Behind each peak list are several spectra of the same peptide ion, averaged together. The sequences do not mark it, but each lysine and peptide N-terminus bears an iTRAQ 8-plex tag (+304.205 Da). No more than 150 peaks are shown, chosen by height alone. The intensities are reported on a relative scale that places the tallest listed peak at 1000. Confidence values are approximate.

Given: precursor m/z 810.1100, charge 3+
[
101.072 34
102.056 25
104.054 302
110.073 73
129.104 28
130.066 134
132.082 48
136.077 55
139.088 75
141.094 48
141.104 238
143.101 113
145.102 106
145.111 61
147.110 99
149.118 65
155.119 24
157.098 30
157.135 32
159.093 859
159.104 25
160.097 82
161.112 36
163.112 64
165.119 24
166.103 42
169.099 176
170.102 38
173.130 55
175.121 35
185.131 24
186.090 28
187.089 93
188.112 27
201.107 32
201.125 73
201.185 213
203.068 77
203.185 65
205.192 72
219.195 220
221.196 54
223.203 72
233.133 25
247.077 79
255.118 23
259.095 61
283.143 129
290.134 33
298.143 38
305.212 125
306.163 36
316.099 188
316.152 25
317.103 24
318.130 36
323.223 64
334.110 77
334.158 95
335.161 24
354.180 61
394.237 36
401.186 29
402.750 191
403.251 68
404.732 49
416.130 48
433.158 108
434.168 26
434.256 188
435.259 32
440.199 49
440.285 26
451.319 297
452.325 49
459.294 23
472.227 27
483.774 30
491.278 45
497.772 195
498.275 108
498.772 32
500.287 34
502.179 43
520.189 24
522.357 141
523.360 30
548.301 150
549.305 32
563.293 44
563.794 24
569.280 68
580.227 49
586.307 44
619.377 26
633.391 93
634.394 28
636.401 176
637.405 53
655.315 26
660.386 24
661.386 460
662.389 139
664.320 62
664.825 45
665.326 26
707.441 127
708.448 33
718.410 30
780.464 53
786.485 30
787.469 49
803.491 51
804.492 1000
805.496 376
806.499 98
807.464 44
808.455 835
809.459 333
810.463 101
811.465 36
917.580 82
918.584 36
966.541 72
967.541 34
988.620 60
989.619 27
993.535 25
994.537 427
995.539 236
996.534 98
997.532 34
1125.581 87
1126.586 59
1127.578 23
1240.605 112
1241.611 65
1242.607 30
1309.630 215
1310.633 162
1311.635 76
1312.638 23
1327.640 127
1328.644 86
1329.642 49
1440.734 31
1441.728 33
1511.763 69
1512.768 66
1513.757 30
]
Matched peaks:
102.056	Imm-E
104.054	Imm-M
141.104	int. PA-28
157.135	int. LA-28
159.093	Imm-W
160.097	Imm-W+i
169.099	int. PA
170.102	int. PA+i
173.130	int. SL-28
185.131	int. LA
186.090	int. AN
201.125	int. SL
203.068	int. DS
247.077	int. MD
283.143	int. PAN
290.134	int. WM-28
298.143	int. DSL-18
305.212	intact tag
306.163	int. FW-28
316.099	int. MDS-18
316.152	int. DSL
317.103	int. MDS-18+i
318.130	int. WM
334.110	int. MDS
334.158	int. FW
335.161	int. FW+i
354.180	int. PANA
394.237	y5-17^2
402.750	y5^2
403.251	y5^2+i
433.158	int. WMD
434.168	int. WMD+i
434.256	b1
435.259	b1+i
451.319	y1
452.325	y1+i
459.294	y6^2
491.278	b2
520.189	int. WMDS
522.357	y2
523.360	y2+i
548.301	b3
549.305	b3+i
580.227	int. FWMD
619.377	y3-17
633.391	a4
634.394	a4+i
636.401	y3
637.405	y3+i
661.386	b4
662.389	b4+i
707.441	y4
708.448	y4+i
780.464	a5
787.469	y5-17
804.492	y5
805.496	y5+i
806.499	y5+2i
808.455	b5
809.459	b5+i
810.463	b5+2i
811.465	b5+3i
917.580	y6
918.584	y6+i
966.541	a6
967.541	a6+i
988.620	y7
989.619	y7+i
994.537	b6
995.539	b6+i
996.534	b6+2i
997.532	b6+3i
1125.581	b7
1126.586	b7+i
1127.578	b7+2i
1240.605	b8
1241.611	b8+i
1242.607	b8+2i
1309.630	b9-18
1310.633	b9-18+i
1311.635	b9-18+2i
1312.638	b9-18+3i
1327.640	b9
1328.644	b9+i
1329.642	b9+2i
1440.734	b10
1441.728	b10+i
1511.763	b11
1512.768	b11+i
1513.757	b11+2i
Candidate: EGGIFWMDSLAIPANAK
How sure: 99%
Modified residues: only the fixed ones
Monoisotopic mass: 2427.3082 Da
Share of listed intensity explained: 76%
Cleavages seen: 16 of 16
Stretches of unproven order: none

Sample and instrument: Source organism: Escherichia coli. The data were collected using HCD fragmentation.